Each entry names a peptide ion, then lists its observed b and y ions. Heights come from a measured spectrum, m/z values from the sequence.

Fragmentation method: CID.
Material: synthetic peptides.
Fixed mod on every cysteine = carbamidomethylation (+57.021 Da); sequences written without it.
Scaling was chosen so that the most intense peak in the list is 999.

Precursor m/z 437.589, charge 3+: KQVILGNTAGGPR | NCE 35
- 129.0840 ... 36 b2^2
- 136.5895 ... 5 y2^2
- 165.1002 ... 5 y3^2
- 175.1190 ... 6 y1
- 178.6183 ... 1 b3^2
- 193.6110 ... 2 y4^2
- 229.1295 ... 54 y5^2
- 235.1603 ... 4 b4^2
- 257.1608 ... 8 b2
- 272.1717 ... 37 y2
- 279.6534 ... 40 y6^2
- 291.7023 ... 12 b5^2
- 320.2130 ... 15 b6^2
- 329.1932 ... 110 y3
- 336.6748 ... 15 y7^2
- 356.2292 ... 165 b3
- 365.1855 ... 25 y8^2
- 377.2345 ... 27 b7^2
- 386.2146 ... 999 y4
- 421.7276 ... 33 y9^2
- 427.7584 ... 251 b8^2
- 457.2518 ... 247 y5
- 463.2769 ... 745 b9^2
- 469.3133 ... 182 b4
- 478.2696 ... 23 y10^2
- 491.7876 ... 98 b10^2
- 520.2984 ... 12 b11^2
- 558.2994 ... 26 y6
- 568.8248 ... 3 b12^2
- 582.3973 ... 198 b5
- 591.8331 ... 9 y12^2
- 639.4188 ... 58 b6
- 672.3423 ... 3 y7
- 729.3638 ... 9 y8
- 753.4617 ... 112 b7
- 842.4479 ... 1 y9
- 854.5094 ... 31 b8
- 925.5466 ... 1 b9
- 1039.5895 ... 1 b11

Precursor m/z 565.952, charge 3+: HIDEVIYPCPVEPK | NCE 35
- 187.1077 ... 2 y3^2
- 244.1656 ... 64 y2
- 251.1503 ... 6 b2
- 285.1683 ... 7 y5^2
- 297.6477 ... 6 b5^2
- 354.1898 ... 80 b6^2
- 365.1836 ... 3 y6^2
- 366.1772 ... 3 b3
- 373.2082 ... 13 y3
- 413.7100 ... 999 y7^2
- 435.7214 ... 479 b7^2
- 472.2766 ... 13 y4
- 484.2478 ... 16 b8^2
- 495.2198 ... 573 b4
- 495.2417 ... 573 y8^2
- 551.7837 ... 24 y9^2
- 564.2631 ... 1 b9^2
- 569.3293 ... 8 y5
- 594.2882 ... 112 b5
- 601.3179 ... 2 y10^2
- 612.7896 ... 5 b10^2
- 662.3237 ... 29 b11^2
- 707.3723 ... 846 b6
- 723.3527 ... 1 y12^2
- 726.8450 ... 103 b12^2
- 729.3600 ... 33 y6
- 775.3714 ... 11 b13^2
- 779.8947 ... 3 y13^2
- 826.4128 ... 701 y7
- 870.4356 ... 616 b7
- 967.4883 ... 1 b8
- 989.4761 ... 56 y8
- 1102.5602 ... 1 y9
- 1127.5190 ... 5 b9

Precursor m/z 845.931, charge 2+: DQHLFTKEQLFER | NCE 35
- 244.0928 ... 2 b2
- 304.1616 ... 22 y2
- 381.1517 ... 257 b3
- 411.2112 ... 1 y6^2
- 435.7271 ... 2 b7^2
- 451.2299 ... 77 y3
- 475.2587 ... 5 y7^2
- 494.2358 ... 224 b4
- 500.2484 ... 4 b8^2
- 525.7825 ... 5 y8^2
- 564.2776 ... 66 b9^2
- 564.3140 ... 66 y4
- 599.3168 ... 16 y9^2
- 641.3042 ... 163 b5
- 655.8588 ... 81 y10^2
- 692.3726 ... 179 y5
- 694.3539 ... 9 b11^2
- 724.3882 ... 639 y11^2
- 742.3519 ... 71 b6
- 758.8752 ... 16 b12^2
- 788.4175 ... 762 y12^2
- 821.4152 ... 339 y6
- 870.4468 ... 47 b7
- 949.5101 ... 274 y7
- 999.4894 ... 31 b8
- 1050.5579 ... 587 y8
- 1127.5480 ... 41 b9
- 1197.6262 ... 999 y9
- 1240.6321 ... 53 b10
- 1310.7103 ... 368 y10
- 1387.7004 ... 31 b11
- 1447.7692 ... 39 y11
- 1516.7430 ... 69 b12

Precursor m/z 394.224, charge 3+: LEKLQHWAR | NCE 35
- 175.1190 ... 29 y1
- 186.1181 ... 2 b3^2
- 243.1339 ... 172 b2
- 246.1561 ... 88 y2
- 285.1508 ... 124 y4^2
- 306.6894 ... 2 b5^2
- 349.1801 ... 9 y5^2
- 371.2289 ... 15 b3
- 375.2189 ... 110 b6^2
- 405.7221 ... 127 y6^2
- 432.2354 ... 281 y3
- 468.2585 ... 33 b7^2
- 469.7696 ... 999 y7^2
- 484.3130 ... 18 b4
- 503.7771 ... 9 b8^2
- 534.2909 ... 457 y8^2
- 569.2943 ... 96 y4
- 612.3715 ... 18 b5
- 697.3528 ... 42 y5
- 749.4304 ... 13 b6
- 810.4370 ... 34 y6

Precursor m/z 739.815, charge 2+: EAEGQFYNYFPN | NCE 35
- 230.1135 ... 220 y2
- 330.1296 ... 10 b3
- 377.1819 ... 143 y3
- 387.1510 ... 12 b4
- 515.2096 ... 67 b5
- 540.2453 ... 28 y4
- 654.2882 ... 237 y5
- 662.2780 ... 110 b6
- 817.3515 ... 138 y6
- 825.3414 ... 213 b7
- 939.3843 ... 65 b8
- 964.4199 ... 187 y7
- 1092.4785 ... 12 y8
- 1102.4476 ... 293 b9
- 1149.5000 ... 32 y9
- 1249.5160 ... 999 b10
- 1278.5426 ... 2 y10

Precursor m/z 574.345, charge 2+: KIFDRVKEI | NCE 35
- 242.1863 ... 89 b2
- 244.6576 ... 6 y4^2
- 261.1445 ... 65 y2
- 380.2216 ... 16 y6^2
- 380.2292 ... 16 b6^2
- 389.2395 ... 161 y3
- 389.2547 ... 161 b3
- 444.2767 ... 554 b7^2
- 453.7558 ... 127 y7^2
- 488.3079 ... 52 y4
- 504.2816 ... 329 b4
- 508.7980 ... 900 b8^2
- 510.2979 ... 428 y8^2
- 644.4090 ... 410 y5
- 660.3828 ... 64 b5
- 759.4359 ... 382 y6
- 759.4512 ... 382 b6
- 887.5461 ... 467 b7
- 906.5043 ... 999 y7
- 1016.5887 ... 7 b8
- 1019.5884 ... 396 y8

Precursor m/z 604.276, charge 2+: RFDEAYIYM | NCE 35
- 304.1768 ... 1 b2
- 310.1454 ... 1 b5^2
- 313.1216 ... 516 y2
- 391.6770 ... 8 b6^2
- 419.2037 ... 7 b3
- 426.2057 ... 80 y3
- 448.2191 ... 144 b7^2
- 529.7507 ... 639 b8^2
- 548.2463 ... 19 b4
- 589.2690 ... 35 y4
- 619.2834 ... 40 b5
- 660.3062 ... 6 y5
- 782.3468 ... 187 b6
- 789.3488 ... 2 y6
- 895.4308 ... 999 b7
- 904.3757 ... 4 y7
- 1058.4941 ... 262 b8

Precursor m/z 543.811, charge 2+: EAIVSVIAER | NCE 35
- 175.1190 ... 62 y1
- 201.0870 ... 100 b2
- 294.1792 ... 2 y5^2
- 304.1616 ... 192 y2
- 314.1711 ... 152 b3
- 375.1987 ... 519 y3
- 387.2294 ... 61 y7^2
- 413.2395 ... 142 b4
- 443.7715 ... 74 y8^2
- 479.2900 ... 7 y9^2
- 488.2827 ... 826 y4
- 500.2715 ... 62 b5
- 587.3511 ... 302 y5
- 599.3399 ... 82 b6
- 674.3832 ... 999 y6
- 712.4240 ... 63 b7
- 773.4516 ... 445 y7
- 783.4611 ... 70 b8
- 886.5356 ... 91 y8
- 912.5037 ... 23 b9
- 957.5728 ... 2 y9

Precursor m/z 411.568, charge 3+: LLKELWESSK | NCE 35
- 117.5761 ... 1 y2^2
- 147.1128 ... 13 y1
- 161.0921 ... 1 y3^2
- 225.6134 ... 5 y4^2
- 227.1754 ... 94 b2
- 234.1448 ... 9 y2
- 299.2021 ... 22 b5^2
- 318.6530 ... 62 y5^2
- 321.1768 ... 117 y3
- 355.2704 ... 9 b3
- 375.1951 ... 7 y6^2
- 392.2418 ... 130 b6^2
- 439.7163 ... 1 y7^2
- 450.2195 ... 205 y4
- 456.7631 ... 56 b7^2
- 484.3130 ... 10 b4
- 500.2791 ... 7 b8^2
- 503.7638 ... 999 y8^2
- 543.7951 ... 6 b9^2
- 560.3058 ... 338 y9^2
- 597.3970 ... 53 b5
- 636.2988 ... 41 y5
- 749.3828 ... 4 y6
- 783.4763 ... 19 b6
- 878.4254 ... 18 y7
- 912.5189 ... 2 b7